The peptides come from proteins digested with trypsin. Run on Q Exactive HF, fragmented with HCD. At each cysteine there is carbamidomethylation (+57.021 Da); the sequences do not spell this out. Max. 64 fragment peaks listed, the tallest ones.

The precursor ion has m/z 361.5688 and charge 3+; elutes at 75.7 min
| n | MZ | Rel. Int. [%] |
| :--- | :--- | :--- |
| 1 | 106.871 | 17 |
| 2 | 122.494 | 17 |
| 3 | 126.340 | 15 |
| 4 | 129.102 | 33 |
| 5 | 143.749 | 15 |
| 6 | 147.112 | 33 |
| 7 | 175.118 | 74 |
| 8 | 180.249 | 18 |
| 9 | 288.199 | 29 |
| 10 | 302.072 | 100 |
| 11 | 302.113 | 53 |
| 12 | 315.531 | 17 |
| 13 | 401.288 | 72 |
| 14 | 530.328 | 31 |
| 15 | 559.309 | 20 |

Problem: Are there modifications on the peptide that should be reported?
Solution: Negative.

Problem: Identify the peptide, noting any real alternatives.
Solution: KIPLTELIR
P(correct): 99%
Alternatives: -

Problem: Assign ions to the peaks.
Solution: 175.118 (y1); 288.199 (y2); 401.288 (y3); 530.328 (y4)